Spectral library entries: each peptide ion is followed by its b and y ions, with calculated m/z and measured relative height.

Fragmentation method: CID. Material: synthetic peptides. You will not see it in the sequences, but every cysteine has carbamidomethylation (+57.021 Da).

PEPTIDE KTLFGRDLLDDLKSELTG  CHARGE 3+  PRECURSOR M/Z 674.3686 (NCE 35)
```
230.150/1 <b2>
245.655/1 <b4++>
290.171/1 <y3>
343.234/3 <b3>
352.216/1 <b6++>
374.216/2 <y7++>
409.730/5 <b7++>
419.214/1 <y4>
431.729/8 <y8++>
466.272/4 <b8++>
489.243/2 <y9++>
490.302/4 <b4>
506.246/3 <y5>
522.814/99 <b9++>
545.785/4 <y10++>
547.324/5 <b5>
580.327/38 <b10++>
602.327/6 <y11++>
634.341/19 <y6>
637.841/63 <b11++>
659.840/18 <y12++>
694.383/14 <b12++>
703.425/5 <b6>
737.891/3 <y13++>
747.425/15 <y7>
758.430/8 <b13++>
766.402/8 <y14++>
801.946/9 <b14++>
818.452/7 <b7>
839.936/24 <y15++>
862.452/13 <y8>
866.467/14 <b15++>
896.478/51 <y16++>
923.009/38 <b16++>
931.536/4 <b8>
947.002/100 <y17++>
973.533/5 <b17++>
977.479/6 <y9>
1044.620/31 <b9>
1090.563/3 <y10>
1159.647/5 <b10>
1203.647/2 <y11>
1274.674/1 <b11>
1387.758/2 <b12>
```

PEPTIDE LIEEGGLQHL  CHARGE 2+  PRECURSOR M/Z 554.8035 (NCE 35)
```
227.175/33 <b2>
269.161/8 <y2>
312.677/2 <y6++>
356.218/13 <b3>
397.219/27 <y3>
441.719/17 <y8++>
485.261/16 <b4>
489.256/25 <b9++>
498.261/11 <y9++>
510.303/10 <y4>
542.282/6 <b5>
567.325/14 <y5>
599.304/4 <b6>
624.346/34 <y6>
712.388/5 <b7>
753.389/28 <y7>
840.446/6 <b8>
882.432/100 <y8>
977.505/3 <b9>
995.516/3 <y9>
```

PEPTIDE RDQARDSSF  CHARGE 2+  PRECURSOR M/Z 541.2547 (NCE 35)
```
166.086/4 <y1>
272.135/38 <b2>
314.170/11 <b5++>
340.150/4 <y3>
341.661/5 <y6++>
371.683/100 <b6++>
405.691/16 <y7++>
458.715/12 <b8++>
463.204/22 <y8++>
471.231/15 <b4>
611.278/8 <y5>
682.315/5 <y6>
810.374/29 <y7>
829.391/10 <b7>
916.423/2 <b8>
925.401/5 <y8>
```

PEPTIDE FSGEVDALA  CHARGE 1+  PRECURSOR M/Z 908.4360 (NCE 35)
```
421.172/1 <b4>
488.271/3 <y5>
520.240/4 <b5>
617.314/4 <y6>
635.267/6 <b6>
674.336/2 <y7>
706.304/23 <b7>
819.388/100 <b8>
```

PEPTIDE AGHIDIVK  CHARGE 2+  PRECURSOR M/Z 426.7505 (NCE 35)
```
129.066/4 <b2>
147.113/8 <y1>
246.181/3 <y2>
266.125/11 <b3>
359.265/14 <y3>
362.721/100 <y6++>
379.209/4 <b4>
391.232/23 <y7++>
474.292/10 <y4>
494.236/14 <b5>
587.376/22 <y5>
607.320/9 <b6>
706.388/17 <b7>
724.435/4 <y6>
```